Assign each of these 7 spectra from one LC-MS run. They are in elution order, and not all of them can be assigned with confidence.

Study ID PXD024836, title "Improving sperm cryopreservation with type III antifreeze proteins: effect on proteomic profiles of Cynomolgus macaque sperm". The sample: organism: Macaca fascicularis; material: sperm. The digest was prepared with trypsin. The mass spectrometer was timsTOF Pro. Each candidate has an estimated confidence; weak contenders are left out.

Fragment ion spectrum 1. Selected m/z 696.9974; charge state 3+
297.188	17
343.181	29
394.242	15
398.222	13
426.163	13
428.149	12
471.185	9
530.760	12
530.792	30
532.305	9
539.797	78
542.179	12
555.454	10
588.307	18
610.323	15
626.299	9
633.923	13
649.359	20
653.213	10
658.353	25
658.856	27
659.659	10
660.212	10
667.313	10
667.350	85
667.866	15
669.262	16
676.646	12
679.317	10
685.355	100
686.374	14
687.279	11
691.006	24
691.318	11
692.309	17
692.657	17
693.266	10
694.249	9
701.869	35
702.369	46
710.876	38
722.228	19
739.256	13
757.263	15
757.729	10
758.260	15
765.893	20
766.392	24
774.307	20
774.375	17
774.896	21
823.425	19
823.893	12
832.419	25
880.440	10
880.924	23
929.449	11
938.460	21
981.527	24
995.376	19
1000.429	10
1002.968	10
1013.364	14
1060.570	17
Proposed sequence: NTNNNQ(-17.03)SPSAPPAKPPSTQR
Chance of being right: 25%
Other candidates: NTNNN(-17.03)QSPSAPPAKPPSTQR (10%); other (65%)
These differ only in where the modification sits.
Ion assignments for the leading candidate: 297.188 -> internal PAK | 343.181 -> y6++ | 394.242 -> internal PPAK | 398.222 -> y7-H2O++ | 426.163 -> b4-H2O | 530.792 -> y10-H2O++ | 539.797 -> y10++ | 588.307 -> y5 | 610.323 -> y12-NH3++ | 658.353 -> y13-H2O++ | 658.856 -> y13-NH3++ | 667.350 -> y6-H2O | 669.262 -> b6 | 685.355 -> y6 | 691.006 -> precursor-H2O+++ | 691.318 -> precursor-NH3+++ | 701.869 -> y14-H2O++ | 702.369 -> y14-NH3++ | 710.876 -> y14++ | 739.256 -> b7-NH3 | 766.392 -> y15++ | 823.425 -> y16++ | 880.440 -> y17++ | 981.527 -> y9 | 1060.570 -> y10-H2O

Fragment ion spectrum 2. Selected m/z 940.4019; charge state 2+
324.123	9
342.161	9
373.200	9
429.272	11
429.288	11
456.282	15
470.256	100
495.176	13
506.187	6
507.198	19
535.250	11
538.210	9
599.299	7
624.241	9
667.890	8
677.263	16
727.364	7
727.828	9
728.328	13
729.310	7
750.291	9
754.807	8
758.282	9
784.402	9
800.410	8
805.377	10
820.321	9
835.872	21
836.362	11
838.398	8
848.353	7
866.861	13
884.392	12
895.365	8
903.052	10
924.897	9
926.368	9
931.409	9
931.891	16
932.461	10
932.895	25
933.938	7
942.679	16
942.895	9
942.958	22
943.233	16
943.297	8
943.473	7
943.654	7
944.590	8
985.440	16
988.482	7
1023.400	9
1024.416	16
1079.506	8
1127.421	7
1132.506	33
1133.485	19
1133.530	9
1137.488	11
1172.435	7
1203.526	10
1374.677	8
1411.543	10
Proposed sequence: FYN(+0.98)NHAFEEQEPPEK
Chance of being right: 80%
Other candidates: FYNN(+0.98)HAFEEQEPPEK (15%)
These differ only in where the modification sits.
Ion assignments for the leading candidate: 373.200 -> y3 | 470.256 -> y4 | 599.299 -> y5 | 677.263 -> b5 | 727.364 -> y6 | 727.828 -> y12++ | 728.328 -> y12++ isotope | 838.398 -> y7-H2O | 866.861 -> y14++ | 895.365 -> b7 | 931.409 -> precursor-H2O++ | 931.891 -> precursor-NH3++ | 985.440 -> y8 | 1024.416 -> b8 | 1132.506 -> y9 | 1203.526 -> y10

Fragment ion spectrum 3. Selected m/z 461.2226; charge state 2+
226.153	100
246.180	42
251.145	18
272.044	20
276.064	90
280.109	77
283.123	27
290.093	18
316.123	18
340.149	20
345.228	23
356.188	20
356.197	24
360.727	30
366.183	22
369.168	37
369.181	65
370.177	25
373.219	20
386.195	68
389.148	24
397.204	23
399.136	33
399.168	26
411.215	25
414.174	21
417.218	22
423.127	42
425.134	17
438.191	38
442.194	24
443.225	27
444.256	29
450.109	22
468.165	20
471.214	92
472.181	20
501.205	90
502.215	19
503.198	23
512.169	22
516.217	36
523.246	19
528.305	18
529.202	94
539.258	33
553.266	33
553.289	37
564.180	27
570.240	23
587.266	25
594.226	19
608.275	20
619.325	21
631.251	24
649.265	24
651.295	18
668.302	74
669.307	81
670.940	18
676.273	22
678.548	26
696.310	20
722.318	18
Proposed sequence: GT(-18.01)LDC(+57.02)FVK
Chance of being right: 85%
Other candidates: other (15%)
Formula: C41H64N10O12S; Precursor error: -12.9 ppm; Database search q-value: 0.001; Stretches of unproven order: G1-L3, V7-K8
Ion assignments: 226.153 -> a3 | 246.180 -> y2 | 369.181 -> b4 | 389.148 -> internal LDC(+57.02) | 472.181 -> internal T(-18.01)LDC(+57.02) | 529.202 -> b5 | 553.289 -> y4 | 668.302 -> y5 | 676.273 -> b6

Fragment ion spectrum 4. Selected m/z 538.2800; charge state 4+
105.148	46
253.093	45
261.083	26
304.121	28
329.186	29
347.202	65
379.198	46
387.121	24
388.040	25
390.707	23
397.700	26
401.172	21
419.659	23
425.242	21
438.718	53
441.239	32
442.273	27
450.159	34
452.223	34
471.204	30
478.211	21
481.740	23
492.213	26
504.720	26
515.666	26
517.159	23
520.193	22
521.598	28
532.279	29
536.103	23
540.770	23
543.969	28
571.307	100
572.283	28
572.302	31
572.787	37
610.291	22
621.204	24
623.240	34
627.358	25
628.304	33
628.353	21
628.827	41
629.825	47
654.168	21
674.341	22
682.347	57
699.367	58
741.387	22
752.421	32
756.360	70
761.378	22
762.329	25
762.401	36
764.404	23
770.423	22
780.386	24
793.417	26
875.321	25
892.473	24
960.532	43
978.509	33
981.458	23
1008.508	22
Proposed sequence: DHVYLQLHHLPPEQ(-17.03)LATR
Chance of being right: 40%
Other candidates: other (60%)
Ion assignments: 253.093 -> b2 | 329.186 -> y3-H2O | 347.202 -> y3 | 442.273 -> y4-H2O | 571.307 -> y5 | 572.283 -> b9++ | 572.787 -> b9++ isotope | 610.291 -> b5-H2O | 628.304 -> b5 | 628.827 -> b10++ | 682.347 -> y6-H2O | 756.360 -> b6 | 780.386 -> y7-NH3

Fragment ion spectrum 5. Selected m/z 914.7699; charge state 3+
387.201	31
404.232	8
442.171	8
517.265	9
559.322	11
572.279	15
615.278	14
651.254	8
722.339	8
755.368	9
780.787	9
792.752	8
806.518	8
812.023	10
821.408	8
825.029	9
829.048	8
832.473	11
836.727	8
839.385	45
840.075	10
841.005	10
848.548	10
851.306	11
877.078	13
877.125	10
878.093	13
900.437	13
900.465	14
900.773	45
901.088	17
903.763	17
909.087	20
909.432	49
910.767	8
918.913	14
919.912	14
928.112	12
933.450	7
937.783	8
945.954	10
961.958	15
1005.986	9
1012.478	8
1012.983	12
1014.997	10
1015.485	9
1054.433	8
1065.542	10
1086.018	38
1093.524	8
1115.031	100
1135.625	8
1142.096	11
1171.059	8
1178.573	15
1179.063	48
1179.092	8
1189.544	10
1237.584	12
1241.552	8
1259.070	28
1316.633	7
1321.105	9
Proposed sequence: IIC(+57.02)QGFTGKQGTFHSQQALEYGTK(+43.01)
Chance of being right: 25%
Other candidates: IIC(+57.02)QGFTGK(+43.01)QGTFHSQQALEYGTK (15%); other (60%)
These differ only in where the modification sits.
Ion assignments for the leading candidate: 387.201 -> b3 | 572.279 -> b5 | 839.385 -> y22+++ | 877.078 -> y23+++ | 909.087 -> precursor-NH3+++ | 933.450 -> y16++ | 961.958 -> y17++ | 1012.478 -> y18++ | 1012.983 -> y18++ isotope | 1086.018 -> y19++ | 1189.544 -> b21-NH3++

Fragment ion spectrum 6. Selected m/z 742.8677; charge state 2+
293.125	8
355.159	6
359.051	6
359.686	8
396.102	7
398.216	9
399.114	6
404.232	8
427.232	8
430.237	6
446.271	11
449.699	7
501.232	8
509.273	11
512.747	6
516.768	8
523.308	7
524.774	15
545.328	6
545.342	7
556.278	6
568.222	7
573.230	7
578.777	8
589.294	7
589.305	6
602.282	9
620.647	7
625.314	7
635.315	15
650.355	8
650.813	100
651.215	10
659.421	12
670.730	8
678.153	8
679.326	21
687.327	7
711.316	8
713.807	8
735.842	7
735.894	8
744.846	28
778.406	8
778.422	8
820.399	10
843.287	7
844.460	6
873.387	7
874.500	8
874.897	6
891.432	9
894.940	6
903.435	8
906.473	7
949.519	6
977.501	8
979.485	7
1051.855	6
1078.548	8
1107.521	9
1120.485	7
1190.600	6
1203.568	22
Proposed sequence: GATGHLLGAAGAAEAAF
Chance of being right: 70%
Other candidates: other (30%)
Ion assignments: 524.774 -> b13++ | 589.305 -> b14++ | 650.355 -> b7 | 778.422 -> b9 | 906.473 -> b11 | 949.519 -> a12 | 977.501 -> b12

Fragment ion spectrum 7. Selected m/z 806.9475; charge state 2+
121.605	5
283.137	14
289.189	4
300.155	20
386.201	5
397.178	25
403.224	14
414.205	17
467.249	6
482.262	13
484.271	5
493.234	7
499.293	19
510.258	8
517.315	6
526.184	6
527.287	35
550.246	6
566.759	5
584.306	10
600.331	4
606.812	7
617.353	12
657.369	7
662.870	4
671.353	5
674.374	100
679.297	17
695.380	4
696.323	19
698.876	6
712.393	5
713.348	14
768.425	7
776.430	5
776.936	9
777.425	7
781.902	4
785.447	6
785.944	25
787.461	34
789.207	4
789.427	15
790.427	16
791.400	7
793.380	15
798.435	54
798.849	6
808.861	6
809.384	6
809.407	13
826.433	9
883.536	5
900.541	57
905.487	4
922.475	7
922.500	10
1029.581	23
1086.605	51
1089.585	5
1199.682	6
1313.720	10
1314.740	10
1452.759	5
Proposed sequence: K(+43.01)QNLGELIGTLNAAK
Chance of being right: 75%
Other candidates: (+43.01)-KQNLGELIGTLNAAK (15%)
These differ only in where the modification sits.
Ion assignments for the leading candidate: 283.137 -> b2-NH3 | 386.201 -> y4-NH3 | 397.178 -> b3-NH3 | 403.224 -> y4 | 414.205 -> b3 | 499.293 -> a4 | 510.258 -> b4-NH3 | 527.287 -> b4 | 584.306 -> b5 | 600.331 -> y6-NH3 | 617.353 -> y6 | 657.369 -> y13++ | 674.374 -> y7 | 696.323 -> b6-NH3 | 712.393 -> y14-H2O++ | 713.348 -> b6 | 787.461 -> y8 | 798.435 -> precursor-NH3++ | 809.407 -> b7-NH3 | 826.433 -> b7 | 900.541 -> y9 | 922.500 -> b8-NH3 | 1029.581 -> y10 | 1086.605 -> y11 | 1199.682 -> y12 | 1313.720 -> y13